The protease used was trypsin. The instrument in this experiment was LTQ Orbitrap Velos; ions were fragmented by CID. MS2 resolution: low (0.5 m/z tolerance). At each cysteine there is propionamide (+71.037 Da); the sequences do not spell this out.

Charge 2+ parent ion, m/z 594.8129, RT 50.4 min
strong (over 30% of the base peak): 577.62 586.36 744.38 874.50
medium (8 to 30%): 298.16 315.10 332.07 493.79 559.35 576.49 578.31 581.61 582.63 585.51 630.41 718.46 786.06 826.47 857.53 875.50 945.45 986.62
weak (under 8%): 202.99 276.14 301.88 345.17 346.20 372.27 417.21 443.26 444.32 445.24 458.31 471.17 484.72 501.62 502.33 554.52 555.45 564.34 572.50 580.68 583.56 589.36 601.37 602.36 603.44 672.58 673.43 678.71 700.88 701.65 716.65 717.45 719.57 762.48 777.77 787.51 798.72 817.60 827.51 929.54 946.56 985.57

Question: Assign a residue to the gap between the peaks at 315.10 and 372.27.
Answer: Delta = 57.17; match: glycine (G) (residue mass 57.02).

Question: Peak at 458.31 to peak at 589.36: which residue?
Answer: The gap equals 131.05 and corresponds to methionine (M), which has a residue mass of 131.04.

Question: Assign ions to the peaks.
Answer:
- 874.50: y8
- 718.46: y6
- 875.50: y8 isotope
- 315.10: b2
- 298.16: b2-NH3
- 345.17: y3
- 471.17: b4
- 458.31: y4
- 985.57: y9-NH3
- 443.26: a4
- 719.57: y6 isotope
- 589.36: y5
- 372.27: b3

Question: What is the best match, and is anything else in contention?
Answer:
1. WQGVEMIAVR [firm]

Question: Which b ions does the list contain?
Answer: b2, b3 and b4.

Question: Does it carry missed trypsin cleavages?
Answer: None.